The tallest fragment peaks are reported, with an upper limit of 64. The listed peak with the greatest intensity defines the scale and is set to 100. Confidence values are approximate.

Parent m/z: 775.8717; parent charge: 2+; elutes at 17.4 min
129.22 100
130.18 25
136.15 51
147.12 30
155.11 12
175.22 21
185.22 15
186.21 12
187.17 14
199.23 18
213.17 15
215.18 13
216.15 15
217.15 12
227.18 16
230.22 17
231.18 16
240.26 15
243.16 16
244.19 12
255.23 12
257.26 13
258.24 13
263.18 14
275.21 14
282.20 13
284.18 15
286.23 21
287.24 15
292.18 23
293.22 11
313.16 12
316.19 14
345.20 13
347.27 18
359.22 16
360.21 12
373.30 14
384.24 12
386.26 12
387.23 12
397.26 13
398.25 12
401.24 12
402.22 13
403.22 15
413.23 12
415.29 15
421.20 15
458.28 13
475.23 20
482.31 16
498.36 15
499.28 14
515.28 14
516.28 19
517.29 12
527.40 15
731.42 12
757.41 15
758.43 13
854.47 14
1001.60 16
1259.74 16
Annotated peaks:
m/z 129.22: y1-H2O
m/z 147.12: y1
m/z 292.18: b2
m/z 475.23: y4
m/z 347.27: y3
m/z 243.16: y2-NH3
m/z 1001.60: y8
m/z 1259.74: y10
m/z 403.22: b3-H2O
m/z 421.20: b3
m/z 854.47: y7
m/z 275.21: b2-NH3
m/z 458.28: y4-NH3
Hits:
1) YKEEFYTDQSIK	0.99
Mods: none
Taxon: Apis mellifera
Measured neutral mass: 1549.729 Da
Residues the ladder does not order: Y1-K2, Y6-D8, S10-I11

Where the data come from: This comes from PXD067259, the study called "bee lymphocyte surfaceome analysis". The analysed material came from Apis mellifera. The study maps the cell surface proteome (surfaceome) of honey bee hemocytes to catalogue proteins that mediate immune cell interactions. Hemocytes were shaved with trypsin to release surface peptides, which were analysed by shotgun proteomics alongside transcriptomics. Experimental condition: material: hemocytes; extract: cell-surface tryptic shaving peptides. Enzymatic digestion was performed using trypsin. Spectra were acquired by HCD fragmentation; the instrument was Orbitrap Exploris 240. Low-resolution MS/MS; allow 0.5 m/z on fragment masses.